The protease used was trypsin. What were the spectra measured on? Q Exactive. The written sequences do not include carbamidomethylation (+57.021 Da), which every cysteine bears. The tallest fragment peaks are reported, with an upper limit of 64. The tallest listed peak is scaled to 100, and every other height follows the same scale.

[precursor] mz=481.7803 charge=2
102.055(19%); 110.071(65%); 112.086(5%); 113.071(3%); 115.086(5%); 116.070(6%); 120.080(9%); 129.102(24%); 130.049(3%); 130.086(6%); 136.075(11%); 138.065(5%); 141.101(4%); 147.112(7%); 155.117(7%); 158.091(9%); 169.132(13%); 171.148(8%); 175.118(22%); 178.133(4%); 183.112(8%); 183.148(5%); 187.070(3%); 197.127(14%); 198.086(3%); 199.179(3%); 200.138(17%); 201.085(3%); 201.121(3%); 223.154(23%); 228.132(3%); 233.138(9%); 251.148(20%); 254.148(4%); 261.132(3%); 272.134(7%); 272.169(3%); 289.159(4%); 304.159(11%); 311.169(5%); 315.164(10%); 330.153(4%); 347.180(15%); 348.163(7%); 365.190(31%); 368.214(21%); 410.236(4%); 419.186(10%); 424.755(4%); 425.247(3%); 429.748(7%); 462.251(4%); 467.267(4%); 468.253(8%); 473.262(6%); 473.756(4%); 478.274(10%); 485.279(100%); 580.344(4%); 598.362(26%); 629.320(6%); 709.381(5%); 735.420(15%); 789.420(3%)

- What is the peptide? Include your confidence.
  NLHIPVGGR (confident)

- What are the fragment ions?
  110.071 [immonium H]; 112.086 [immonium R-NH3]; 158.091 [y1-NH3]; 169.132 [internal PV-CO]; 175.118 [y1]; 197.127 [internal PV]; 200.138 [a2]; 223.154 [internal LH-CO]; 228.132 [b2]; 251.148 [internal LH]; 254.148 [internal PVG]; 272.134 [y3-NH3]; 289.159 [y3]; 311.169 [internal PVGG]; 347.180 [b3-H2O]; 348.163 [b3-NH3]; 365.190 [b3]; 368.214 [y7²⁺]; 424.755 [y8²⁺]; 468.253 [y5-NH3]; 473.262 [precursor-NH3²⁺]; 478.274 [b4]; 485.279 [y5]; 598.362 [y6]; 735.420 [y7]

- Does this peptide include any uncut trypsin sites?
  No.